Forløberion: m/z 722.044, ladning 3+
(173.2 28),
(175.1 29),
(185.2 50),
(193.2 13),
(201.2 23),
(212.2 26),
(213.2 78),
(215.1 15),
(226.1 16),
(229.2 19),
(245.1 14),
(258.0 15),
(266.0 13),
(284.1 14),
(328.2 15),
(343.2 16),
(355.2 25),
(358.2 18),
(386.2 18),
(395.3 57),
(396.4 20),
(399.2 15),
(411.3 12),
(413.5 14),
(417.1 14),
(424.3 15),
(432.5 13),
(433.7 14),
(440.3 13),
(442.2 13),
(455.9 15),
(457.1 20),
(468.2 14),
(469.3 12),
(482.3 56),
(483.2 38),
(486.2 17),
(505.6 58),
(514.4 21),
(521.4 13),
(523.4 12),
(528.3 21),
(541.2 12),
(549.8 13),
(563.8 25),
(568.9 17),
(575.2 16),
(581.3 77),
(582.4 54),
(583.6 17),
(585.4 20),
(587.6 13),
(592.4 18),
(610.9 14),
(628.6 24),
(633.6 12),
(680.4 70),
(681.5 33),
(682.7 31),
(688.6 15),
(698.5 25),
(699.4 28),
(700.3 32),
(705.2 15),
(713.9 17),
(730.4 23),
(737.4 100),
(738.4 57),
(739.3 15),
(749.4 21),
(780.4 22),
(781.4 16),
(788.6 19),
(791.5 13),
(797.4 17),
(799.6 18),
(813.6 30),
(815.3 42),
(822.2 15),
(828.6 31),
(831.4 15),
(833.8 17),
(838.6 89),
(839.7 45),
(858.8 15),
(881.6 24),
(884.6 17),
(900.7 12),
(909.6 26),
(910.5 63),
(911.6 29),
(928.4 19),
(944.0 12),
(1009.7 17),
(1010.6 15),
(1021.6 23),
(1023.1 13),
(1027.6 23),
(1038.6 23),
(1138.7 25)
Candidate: VLEDAGIETVVEATGVVSGYR
Reliability: 99%
Modifications: none | Elemental formula: C94H154N24O34 | Monoisotopic mass: 2163.1059 Da | Explained intensity: 43% | Cleavages seen: 15 of 20 | Neutral mass: 2163.110 Da
Fragment ions: y1 = 175.1; a2 = 185.2; b2 = 213.2; y3 = 395.3; y3 M+1 = 396.4; y4 = 482.3; b10 2+ = 514.4; b5 = 528.3; b11 2+ = 563.8; y5 = 581.3; b6 = 585.4; b12 2+ = 628.6; y6 = 680.4; y6 M+1 = 681.5; b7 = 698.5; y7 = 737.4; y7 M+1 = 738.4; y8 = 838.6; y8 M+1 = 839.7; y9 = 909.6; b9-H2O = 910.5; b9-H2O M+1 = 911.6; b9 = 928.4; b10 = 1027.6; y10 = 1038.6

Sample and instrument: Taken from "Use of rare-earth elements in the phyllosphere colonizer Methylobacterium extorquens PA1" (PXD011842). The sample was prepared from Methylorubrum extorquens PA1. Proteins were proteolysed with trypsin. Data were collected with HCD fragmentation on Orbitrap Fusion. The fragment scans are low resolution (about ±0.5 m/z).